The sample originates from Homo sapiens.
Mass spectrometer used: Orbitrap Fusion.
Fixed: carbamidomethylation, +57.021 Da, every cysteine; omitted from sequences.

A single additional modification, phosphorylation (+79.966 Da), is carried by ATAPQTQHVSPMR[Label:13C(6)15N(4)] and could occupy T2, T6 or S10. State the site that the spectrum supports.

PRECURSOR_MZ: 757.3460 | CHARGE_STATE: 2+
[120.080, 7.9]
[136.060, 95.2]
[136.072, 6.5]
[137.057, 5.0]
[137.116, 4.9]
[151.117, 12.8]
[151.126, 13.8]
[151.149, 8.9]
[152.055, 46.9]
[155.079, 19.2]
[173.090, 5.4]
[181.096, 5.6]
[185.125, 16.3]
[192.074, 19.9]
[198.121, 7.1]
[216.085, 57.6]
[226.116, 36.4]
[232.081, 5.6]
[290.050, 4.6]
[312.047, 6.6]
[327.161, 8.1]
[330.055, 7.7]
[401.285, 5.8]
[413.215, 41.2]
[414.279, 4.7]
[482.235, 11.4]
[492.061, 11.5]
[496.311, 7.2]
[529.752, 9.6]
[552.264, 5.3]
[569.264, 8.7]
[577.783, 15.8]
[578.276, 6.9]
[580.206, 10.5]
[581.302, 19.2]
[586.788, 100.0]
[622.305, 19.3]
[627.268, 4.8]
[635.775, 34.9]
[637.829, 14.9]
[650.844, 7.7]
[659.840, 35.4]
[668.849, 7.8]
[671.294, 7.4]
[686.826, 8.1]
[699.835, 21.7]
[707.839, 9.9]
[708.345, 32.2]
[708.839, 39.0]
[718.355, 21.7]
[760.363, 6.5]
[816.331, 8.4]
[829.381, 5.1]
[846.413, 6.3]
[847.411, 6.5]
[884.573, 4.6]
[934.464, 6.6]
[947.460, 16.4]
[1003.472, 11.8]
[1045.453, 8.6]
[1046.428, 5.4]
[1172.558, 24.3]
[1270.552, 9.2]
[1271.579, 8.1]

The modification lies on S10, hence ATAPQTQHVS[Phospho]PMR[Label:13C(6)15N(4)]. For y4 at 580.206, y6 at 816.331 and b9 at 934.464, S10 gives a match and placement on T6 gives none. There is a fit between y4 at 580.206, y10^2 at 635.775 and y10 at 1270.552 and S10, and none between y4 at 580.206, y10^2 at 635.775 and y10 at 1270.552 and T2.

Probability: 99%
Peak annotations:
y1 185.125
y3 413.215
y4 580.206
y6 816.331
y8 1045.453
y10 1270.552
y10^2 635.775
y11^2 671.294
b2 173.090
b9 934.464
y4-H3PO4 482.235
y5-H3PO4 581.302
y6-H3PO4 718.355
y7-H3PO4 846.413
y8-H3PO4 947.460
y10-H3PO4 1172.558
y10-H3PO4^2 586.788
y10-NH3^2 627.268
y11-H3PO4^2 622.305
b2-H2O 155.079
b3-H2O 226.116
b6-H2O 552.264
b10-H3PO4 1003.472
p-H3PO4^2 708.345
internal PQT 327.161
p-H3PO4^2 M+1 708.839
y7-H3PO4 M+1 847.411